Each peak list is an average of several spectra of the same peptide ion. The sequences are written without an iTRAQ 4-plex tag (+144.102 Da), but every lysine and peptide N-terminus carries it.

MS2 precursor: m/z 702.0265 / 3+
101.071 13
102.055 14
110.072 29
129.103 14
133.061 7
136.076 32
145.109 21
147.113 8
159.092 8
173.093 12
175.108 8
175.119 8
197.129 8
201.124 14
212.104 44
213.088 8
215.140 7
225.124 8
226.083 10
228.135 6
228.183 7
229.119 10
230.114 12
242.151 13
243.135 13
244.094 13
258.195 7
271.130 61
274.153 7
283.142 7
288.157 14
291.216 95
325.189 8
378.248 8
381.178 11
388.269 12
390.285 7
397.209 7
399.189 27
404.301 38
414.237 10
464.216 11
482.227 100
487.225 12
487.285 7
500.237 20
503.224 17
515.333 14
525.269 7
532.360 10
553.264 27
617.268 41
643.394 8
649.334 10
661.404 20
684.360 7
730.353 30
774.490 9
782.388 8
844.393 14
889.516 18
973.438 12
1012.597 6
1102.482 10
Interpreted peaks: 291.216 -> y1, 404.301 -> y2, 532.360 -> y3, 661.404 -> y4, 774.490 -> y5, 889.516 -> y6, 274.153 -> b1, 503.224 -> b3, 617.268 -> b4, 730.353 -> b5, 844.393 -> b6, 973.438 -> b7, 1102.482 -> b8, 515.333 -> y3-NH3, 643.394 -> y4-H2O, 101.071 -> immonium Q, 102.055 -> immonium E, 145.109 -> whole tag
Ranking:
- ENDNINEEIDIEQLK | firm
Elemental formula: C83[13C]6H146N22[15N]2O34
Calculated monoisotopic mass: 2103.0575 Da
Explained intensity: 36%

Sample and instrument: The sample under study is from Plasmodium falciparum. Fragmented using HCD.